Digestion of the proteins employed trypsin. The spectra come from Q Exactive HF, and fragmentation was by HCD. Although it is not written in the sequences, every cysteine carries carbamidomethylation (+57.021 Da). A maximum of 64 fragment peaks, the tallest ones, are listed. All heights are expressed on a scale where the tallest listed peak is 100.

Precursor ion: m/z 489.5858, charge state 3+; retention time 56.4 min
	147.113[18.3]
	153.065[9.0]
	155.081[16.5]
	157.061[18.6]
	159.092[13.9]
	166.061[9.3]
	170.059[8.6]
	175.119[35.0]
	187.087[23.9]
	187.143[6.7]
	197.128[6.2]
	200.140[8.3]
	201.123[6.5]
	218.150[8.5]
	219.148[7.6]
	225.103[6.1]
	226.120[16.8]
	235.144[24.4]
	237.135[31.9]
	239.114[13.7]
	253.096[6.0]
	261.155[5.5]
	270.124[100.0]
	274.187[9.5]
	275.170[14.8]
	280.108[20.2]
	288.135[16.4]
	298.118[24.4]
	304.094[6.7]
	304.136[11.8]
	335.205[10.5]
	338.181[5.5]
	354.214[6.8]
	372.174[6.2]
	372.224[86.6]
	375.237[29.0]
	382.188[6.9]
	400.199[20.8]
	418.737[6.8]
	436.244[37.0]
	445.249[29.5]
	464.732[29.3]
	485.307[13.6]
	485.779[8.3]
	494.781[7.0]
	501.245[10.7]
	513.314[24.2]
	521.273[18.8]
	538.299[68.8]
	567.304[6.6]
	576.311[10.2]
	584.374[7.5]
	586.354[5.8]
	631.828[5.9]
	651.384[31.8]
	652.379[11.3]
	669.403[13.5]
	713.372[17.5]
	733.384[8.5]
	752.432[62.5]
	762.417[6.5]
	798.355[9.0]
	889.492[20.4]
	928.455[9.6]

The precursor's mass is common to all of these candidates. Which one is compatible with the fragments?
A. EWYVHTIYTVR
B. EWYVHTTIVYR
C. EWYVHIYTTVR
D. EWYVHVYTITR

Option: A; peptide: EWYVHTIYTVR. Compare the matched b and y ions: 10 for A, 8 for B, 8 for C and 6 for D.

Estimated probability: 99%
Assigned peaks: y1 (175.119) | y2 (274.187) | y3 (375.237) | y4 (538.299) | y5 (651.384) | y6 (752.432) | y7 (889.492) | y7 2+ (445.249) | y8 2+ (494.781) | y9 2+ (576.311) | y4-NH3 (521.273) | y7-H2O 2+ (436.244) | y8-H2O 2+ (485.779) | y9-H2O 2+ (567.304) | b2-H2O (298.118) | b6-H2O (798.355) | a2 (288.135) | int(VHT) (338.181) | int(YVH) (400.199) | int(YVHT) (501.245) | imm(W) (159.092)